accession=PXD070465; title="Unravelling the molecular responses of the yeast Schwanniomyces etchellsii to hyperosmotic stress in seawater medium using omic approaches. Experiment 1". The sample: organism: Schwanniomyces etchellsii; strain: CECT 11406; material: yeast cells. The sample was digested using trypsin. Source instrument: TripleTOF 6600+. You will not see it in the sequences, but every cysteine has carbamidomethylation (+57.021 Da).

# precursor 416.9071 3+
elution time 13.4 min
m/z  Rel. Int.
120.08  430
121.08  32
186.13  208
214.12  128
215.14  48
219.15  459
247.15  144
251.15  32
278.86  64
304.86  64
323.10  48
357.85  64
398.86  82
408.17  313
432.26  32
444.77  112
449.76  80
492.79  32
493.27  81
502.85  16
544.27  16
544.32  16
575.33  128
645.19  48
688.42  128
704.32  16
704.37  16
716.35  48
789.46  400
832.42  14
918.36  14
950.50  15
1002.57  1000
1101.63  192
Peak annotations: 575.33 = y5; 688.42 = y6; 789.46 = y7; 444.77 = y8^2+; 1002.57 = y9; 1101.63 = y10; 247.15 = b2; 493.27 = y9-NH3^2+; 544.27 = b5-NH3; 219.15 = a2; 186.13 = int(GK); 120.08 = imm. F
Top hit: FVNVTLTNGKR
Assignment confidence: 0.99
Alternative assignments: none close
Modifications: none; Explained intensity: 73%; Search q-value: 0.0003